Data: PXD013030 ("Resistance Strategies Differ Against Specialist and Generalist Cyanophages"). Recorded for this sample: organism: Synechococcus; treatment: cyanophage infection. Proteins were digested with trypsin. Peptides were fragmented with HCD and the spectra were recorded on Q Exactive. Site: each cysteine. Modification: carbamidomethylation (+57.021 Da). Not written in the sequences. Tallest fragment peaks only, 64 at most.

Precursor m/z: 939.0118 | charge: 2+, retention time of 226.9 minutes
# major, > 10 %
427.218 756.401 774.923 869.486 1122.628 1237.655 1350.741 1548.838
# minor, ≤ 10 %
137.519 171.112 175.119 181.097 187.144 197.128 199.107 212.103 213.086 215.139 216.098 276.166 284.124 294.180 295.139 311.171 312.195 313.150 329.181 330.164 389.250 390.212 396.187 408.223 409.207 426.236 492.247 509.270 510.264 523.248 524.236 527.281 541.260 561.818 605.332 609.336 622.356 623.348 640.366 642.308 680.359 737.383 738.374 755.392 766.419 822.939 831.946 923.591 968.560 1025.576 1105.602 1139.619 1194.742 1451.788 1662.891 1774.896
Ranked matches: {"ITNPTLDPGVIFGYLTR": "99%"}
Molecular formula: C87H137N21O25 | Error: -0.2 ppm | Intensity explained: 87% | Backbone bonds with an ion: 14 of 16 | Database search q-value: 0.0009 | Precursor neutral mass: 1876.009 Da
Fragment matches: 1122.628 y10 | 1237.655 y11 | 427.218 internal PTLD | 774.923 y14^2+ | 1548.838 y14 | 869.486 y7 | 756.401 y6 | 1350.741 y12 | 311.171 b3-H2O | 509.270 b5-H2O | 755.392 b7 | 197.128 b2-H2O | 609.336 y5 | 295.139 internal TNP-H2O | 1451.788 y13 | 199.107 internal PT | 212.103 internal NP | 561.818 y10^2+ | 1025.576 y9 | 329.181 b3 | 527.281 b5 | 622.356 b6-H2O | 408.223 b4-H2O | 831.946 y15^2+ | 215.139 b2 | 389.250 y3 | 409.207 b4-NH3 | 640.366 b6 | 313.150 internal TNP | 175.119 y1 | 187.144 a2 | 181.097 internal PT-H2O | 737.383 b7-H2O | 171.112 internal PT-CO | 426.236 b4 | 968.560 y8 | 216.098 internal TN | 276.166 y2 | 330.164 internal TLD | 213.086 internal DP | 1105.602 y10-NH3 | 822.939 y15-H2O^2+ | 1662.891 y15